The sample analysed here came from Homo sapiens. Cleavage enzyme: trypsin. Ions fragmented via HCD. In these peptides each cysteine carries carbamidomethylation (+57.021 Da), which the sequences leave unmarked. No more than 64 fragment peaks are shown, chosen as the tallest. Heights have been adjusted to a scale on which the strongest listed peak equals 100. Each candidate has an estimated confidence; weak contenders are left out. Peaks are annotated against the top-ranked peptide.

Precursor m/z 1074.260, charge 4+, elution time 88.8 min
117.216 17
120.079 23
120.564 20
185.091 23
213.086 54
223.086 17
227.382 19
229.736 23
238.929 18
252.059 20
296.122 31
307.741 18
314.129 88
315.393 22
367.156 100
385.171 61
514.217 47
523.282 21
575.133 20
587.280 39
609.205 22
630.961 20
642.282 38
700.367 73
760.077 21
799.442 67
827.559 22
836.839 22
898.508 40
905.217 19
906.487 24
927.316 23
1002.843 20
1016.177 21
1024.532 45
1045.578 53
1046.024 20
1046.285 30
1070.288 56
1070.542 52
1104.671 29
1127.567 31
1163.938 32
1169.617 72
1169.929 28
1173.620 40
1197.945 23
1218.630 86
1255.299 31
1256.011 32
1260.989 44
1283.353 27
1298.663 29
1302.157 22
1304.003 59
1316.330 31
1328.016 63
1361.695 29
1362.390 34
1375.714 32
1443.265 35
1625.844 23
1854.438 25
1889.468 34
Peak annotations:
y5 587.28
y6 +L 700.37
y7 +V 799.44
y8 +V 898.51
y9 +F 1045.58
y9^2 523.28
y26^3 1002.84
b2 +DP 213.09
b3 +T 314.13
b4 +A 385.17
b5 +E 514.22
b6 +Q 642.28
b32^2 1854.44
b3-H2O 296.12
b4-H2O 367.16
a2 185.09
F immonium 120.08
Best hit: DPTAEQFQEELEKFQQAIDSREDPVSCAFVVLM[+15.9949]AHGR
Match probability: 90%
Modified residues: oxidation on M33
Molecular formula: C185H285N51O63S2
Calculated mass: 4293.0107 Da
Share of listed intensity explained: 36%
Source protein: Caspase-14 (CASP14, P31944)
Position in protein: 55-91
Order not shown by the fragments: D1-P2, F7-L11, E12-A28, M33-R37